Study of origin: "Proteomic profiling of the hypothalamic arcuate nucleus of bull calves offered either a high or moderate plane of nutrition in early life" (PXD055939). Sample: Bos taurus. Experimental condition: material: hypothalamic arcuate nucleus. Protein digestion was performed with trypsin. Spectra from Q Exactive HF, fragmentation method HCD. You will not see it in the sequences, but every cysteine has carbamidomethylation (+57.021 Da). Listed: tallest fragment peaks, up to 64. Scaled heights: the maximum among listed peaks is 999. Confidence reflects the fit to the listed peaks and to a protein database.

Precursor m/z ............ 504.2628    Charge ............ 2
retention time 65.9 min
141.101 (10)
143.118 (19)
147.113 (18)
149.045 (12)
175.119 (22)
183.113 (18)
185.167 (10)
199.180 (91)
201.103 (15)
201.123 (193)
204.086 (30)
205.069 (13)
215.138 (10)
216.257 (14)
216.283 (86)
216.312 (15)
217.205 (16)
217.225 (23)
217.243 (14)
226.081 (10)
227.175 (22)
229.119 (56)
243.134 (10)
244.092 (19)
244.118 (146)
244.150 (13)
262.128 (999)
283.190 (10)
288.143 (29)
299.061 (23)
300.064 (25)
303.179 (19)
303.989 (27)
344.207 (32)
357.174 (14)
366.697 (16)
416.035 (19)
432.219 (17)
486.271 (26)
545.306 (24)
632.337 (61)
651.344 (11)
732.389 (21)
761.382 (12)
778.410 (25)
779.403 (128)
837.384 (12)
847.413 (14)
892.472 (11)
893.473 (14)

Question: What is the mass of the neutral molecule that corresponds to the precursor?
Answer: The value is 1006.511 Da, the product of (m/z − 1.00728) and 2.

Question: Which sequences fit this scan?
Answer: DIFSLEQR (99%)

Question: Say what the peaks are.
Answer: {"a2": 201.12, "y6": 779.40, "y5": 632.34, "b2": 229.12, "y4": 545.31, "y1": 175.12, "y2": 303.18, "y3": 432.22, "y6-H2O": 761.38}

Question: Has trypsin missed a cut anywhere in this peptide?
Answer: None present.

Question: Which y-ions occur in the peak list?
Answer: y1, y2, y3, y4, y5 and y6.

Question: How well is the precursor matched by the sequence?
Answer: The m/z calculates to 504.2615, so the error is +2.7 ppm.

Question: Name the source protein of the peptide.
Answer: Solute carrier family 24 member 2 (SLC24A2, E1BM98), residues 123 to 130.